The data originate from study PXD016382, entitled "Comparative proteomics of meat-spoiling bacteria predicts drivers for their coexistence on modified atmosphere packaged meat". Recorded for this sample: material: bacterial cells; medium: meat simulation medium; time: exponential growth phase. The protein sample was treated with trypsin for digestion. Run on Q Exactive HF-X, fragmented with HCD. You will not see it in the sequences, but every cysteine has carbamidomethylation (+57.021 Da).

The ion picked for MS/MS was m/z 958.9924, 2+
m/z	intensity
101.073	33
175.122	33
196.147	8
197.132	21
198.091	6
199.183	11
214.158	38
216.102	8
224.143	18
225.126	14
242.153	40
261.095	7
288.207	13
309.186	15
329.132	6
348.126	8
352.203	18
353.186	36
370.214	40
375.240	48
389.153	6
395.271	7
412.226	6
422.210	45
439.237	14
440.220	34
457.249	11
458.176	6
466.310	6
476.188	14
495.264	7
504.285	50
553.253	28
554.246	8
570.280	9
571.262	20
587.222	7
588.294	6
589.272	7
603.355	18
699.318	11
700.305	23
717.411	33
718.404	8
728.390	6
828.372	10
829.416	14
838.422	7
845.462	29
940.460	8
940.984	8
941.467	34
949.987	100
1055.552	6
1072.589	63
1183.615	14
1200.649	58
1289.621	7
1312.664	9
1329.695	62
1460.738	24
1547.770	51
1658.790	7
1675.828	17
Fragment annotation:
y1 +R	175.122
y2 +L	288.207
y3 +S	375.240
y4 +E	504.285
y5 +V	603.355
y7 +QN	845.462
y9 +IN	1072.589
y10 +Q	1200.649
y11 +E	1329.695
y12 +M	1460.738
y13 +S	1547.770
y14 +Q	1675.828
y14^2	838.422
b2 +QL	242.153
b3 +Q	370.214
b4 +S	457.249
b5 +M	588.294
y10-17	1183.615
y11-17	1312.664
y14-18^2	829.416
b2-18	224.143
b2-17	225.126
b3-18	352.203
b3-17	353.186
b4-18	439.237
b4-17	440.220
b5-18	570.280
b5-17	571.262
b6-18	699.318
b6-17	700.305
b7-17	828.372
a1	101.073
a2	214.158
parent-18^2	949.987
QS-18 internal	198.091
QS internal	216.102
ME internal	261.095
SME internal	348.126
MEQ internal	389.153
QSME internal	476.188
Likeliest peptide: QLQSMEQINQNVESLR
Match confidence: very high, 99%
Other contenders: none
PTMs: none
Formula: C78H133N25O29S
Monoisotopic mass: 1915.9422 Da
Cleavages seen: 12 of 15
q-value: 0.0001
Protein's organism: Brochothrix thermosphacta